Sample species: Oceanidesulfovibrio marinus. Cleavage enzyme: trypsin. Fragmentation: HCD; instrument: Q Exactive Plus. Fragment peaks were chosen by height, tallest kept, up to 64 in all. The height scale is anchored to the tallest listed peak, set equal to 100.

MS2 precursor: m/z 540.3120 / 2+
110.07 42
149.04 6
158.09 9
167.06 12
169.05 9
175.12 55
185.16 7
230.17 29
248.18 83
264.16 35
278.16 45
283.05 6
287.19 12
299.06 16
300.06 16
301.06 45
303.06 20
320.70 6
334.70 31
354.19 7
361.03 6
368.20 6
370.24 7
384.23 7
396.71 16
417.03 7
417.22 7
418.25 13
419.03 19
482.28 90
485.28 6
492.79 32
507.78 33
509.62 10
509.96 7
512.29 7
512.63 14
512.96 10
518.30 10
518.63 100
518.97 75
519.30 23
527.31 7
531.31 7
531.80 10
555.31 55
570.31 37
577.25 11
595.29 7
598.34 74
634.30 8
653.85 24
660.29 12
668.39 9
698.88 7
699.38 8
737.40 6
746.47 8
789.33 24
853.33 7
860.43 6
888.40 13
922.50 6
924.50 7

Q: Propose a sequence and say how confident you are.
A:
1. (+229.16)-GPVDHGIR 0.95

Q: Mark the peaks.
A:
175.12,y1
482.28,y4
287.19,b1
598.34,b4
368.20,b5^2+
396.71,b6^2+
158.09,y1-NH3
531.31,precursor-H2O^2+
531.80,precursor-NH3^2+
110.07,imm H
230.17,whole tag

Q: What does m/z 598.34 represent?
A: The m/z 598.34 peak is b4, meaning the first 4 residues (GPVD), charge 1+.

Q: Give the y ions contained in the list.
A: y1 and y4.

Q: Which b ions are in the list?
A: b1, b4, b5 and b6.